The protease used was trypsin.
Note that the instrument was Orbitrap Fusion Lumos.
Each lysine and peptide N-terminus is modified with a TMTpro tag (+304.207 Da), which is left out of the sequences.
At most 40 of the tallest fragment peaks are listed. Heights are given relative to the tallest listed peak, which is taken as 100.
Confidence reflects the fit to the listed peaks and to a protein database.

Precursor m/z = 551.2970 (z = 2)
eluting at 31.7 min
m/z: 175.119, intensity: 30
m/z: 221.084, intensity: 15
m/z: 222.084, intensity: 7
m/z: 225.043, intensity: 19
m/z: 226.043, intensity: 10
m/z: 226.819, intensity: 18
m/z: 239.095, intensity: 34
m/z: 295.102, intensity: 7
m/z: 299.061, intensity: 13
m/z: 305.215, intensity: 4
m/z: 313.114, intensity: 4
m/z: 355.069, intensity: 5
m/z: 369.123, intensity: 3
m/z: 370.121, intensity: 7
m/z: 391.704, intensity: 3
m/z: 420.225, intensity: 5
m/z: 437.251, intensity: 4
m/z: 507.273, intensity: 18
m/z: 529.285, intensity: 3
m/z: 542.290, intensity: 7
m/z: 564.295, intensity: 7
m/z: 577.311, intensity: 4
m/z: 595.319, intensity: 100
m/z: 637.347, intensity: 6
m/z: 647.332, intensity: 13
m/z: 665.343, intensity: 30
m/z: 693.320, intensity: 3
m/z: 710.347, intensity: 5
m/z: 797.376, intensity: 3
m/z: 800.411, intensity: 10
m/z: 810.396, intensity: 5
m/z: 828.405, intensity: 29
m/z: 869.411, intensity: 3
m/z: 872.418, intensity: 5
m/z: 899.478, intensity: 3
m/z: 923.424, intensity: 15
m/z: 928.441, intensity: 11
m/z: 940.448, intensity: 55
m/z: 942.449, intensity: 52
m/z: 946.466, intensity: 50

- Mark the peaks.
  y(1) (175.12), y(3) (437.25), y(5) (595.32), y(6) (710.35), b(2) (507.27), b(3) (564.30), b(4) (665.34), b(5) (828.41), y(3)-NH3 (420.23), y(5)-H2O (577.31), y(6)-NH3 (693.32), b(4)-H2O (647.33), b(5)-H2O (810.40), a(4) (637.35), a(5) (800.41), prec-H2O^2 (542.29), intact tag (305.22)

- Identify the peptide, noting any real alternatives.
  #1 SDGTYVR 0.99